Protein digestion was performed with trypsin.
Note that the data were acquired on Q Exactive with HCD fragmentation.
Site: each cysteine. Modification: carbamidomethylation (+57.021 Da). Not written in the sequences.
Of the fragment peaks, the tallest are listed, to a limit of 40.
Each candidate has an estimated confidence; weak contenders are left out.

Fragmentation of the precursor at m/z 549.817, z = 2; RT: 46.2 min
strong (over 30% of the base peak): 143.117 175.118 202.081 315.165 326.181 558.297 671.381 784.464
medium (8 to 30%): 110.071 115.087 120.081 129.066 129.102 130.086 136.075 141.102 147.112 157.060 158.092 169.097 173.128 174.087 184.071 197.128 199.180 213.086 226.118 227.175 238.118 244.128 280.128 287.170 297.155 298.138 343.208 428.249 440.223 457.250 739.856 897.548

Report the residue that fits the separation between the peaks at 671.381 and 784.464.
The residue matching the gap of 113.083 is leucine or isoleucine (L/I), residue mass 113.084.

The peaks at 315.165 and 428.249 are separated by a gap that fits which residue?
The gap amounts to 113.084; the matching residue is leucine or isoleucine (L/I) at residue mass 113.084.

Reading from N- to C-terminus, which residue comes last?
Arginine, R.

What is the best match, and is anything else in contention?
NSLIITNPAR (prob. 0.99)

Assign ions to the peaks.
  671.381 y6
  784.464 y7
  315.165 b3
  558.297 y5
  202.081 b2
  326.181 y3-NH3
  175.118 y1
  297.155 b3-H2O
  174.087 a2
  199.180 LI-CO internal
  343.208 y3
  897.548 y8
  457.250 y4
  169.097 PA internal
  298.138 b3-NH3
  141.102 PA-CO internal
  227.175 LI internal
  428.249 b4
  184.071 b2-H2O
  287.170 a3
  158.092 y1-NH3
  440.223 y4-NH3

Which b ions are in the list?
b2, b3 and b4.

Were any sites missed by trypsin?
None were missed.

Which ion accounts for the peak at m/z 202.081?
The ion b2 accounts for m/z 202.081: the first 2 residues (NS), charge 1+.